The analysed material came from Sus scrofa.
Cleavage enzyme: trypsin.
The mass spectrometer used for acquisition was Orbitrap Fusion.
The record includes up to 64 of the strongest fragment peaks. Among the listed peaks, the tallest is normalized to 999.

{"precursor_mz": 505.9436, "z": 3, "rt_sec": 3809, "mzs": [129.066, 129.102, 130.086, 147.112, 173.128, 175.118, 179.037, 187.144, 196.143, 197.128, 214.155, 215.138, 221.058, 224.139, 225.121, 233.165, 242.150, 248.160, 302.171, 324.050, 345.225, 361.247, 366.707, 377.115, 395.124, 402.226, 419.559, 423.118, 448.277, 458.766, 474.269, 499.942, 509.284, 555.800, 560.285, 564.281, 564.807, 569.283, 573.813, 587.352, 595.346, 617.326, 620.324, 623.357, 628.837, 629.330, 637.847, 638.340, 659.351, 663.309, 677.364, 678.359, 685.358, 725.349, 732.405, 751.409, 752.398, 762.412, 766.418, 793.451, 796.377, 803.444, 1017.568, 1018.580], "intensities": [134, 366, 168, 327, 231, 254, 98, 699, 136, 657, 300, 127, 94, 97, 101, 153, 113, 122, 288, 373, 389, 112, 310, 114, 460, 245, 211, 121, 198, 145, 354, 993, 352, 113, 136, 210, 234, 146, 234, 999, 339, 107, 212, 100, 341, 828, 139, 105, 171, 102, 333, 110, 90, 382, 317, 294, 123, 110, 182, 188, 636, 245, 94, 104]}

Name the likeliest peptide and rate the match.
QIQETLAHFSLTK
Certainty: confident

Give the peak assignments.
499.942 precursor-H2O^3+, 629.330 y11-NH3^2+, 187.144 TL-CO internal, 197.128 TL-H2O internal, 129.102 y1-H2O, 509.284 y9^2+, 628.837 y11-H2O^2+, 595.346 y5, 147.112 y1, 732.405 y6, 366.707 y6^2+, 214.155 a2, 302.171 SLT internal, 402.226 y7^2+, 803.444 y7, 564.807 y10-H2O^2+, 573.813 y10^2+, 448.277 y4, 766.418 b7-H2O, 130.086 y1-NH3, 569.283 b10-H2O^2+, 458.766 y8^2+, 637.847 y11^2+, 215.138 TL internal, 248.160 y2, 242.150 b2, 361.247 y3, 225.121 b2-NH3, 224.139 b2-H2O, 1017.568 y9, 685.358 b12^2+

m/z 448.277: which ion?
Ion: y4. m/z: 448.277. Corresponds to the last 4 residues (SLTK), charge 1+.

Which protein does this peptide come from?
Hexokinase-2 (HKDC1, A0A8D0YV73), residues 469 to 481 (shared; other genes: 12).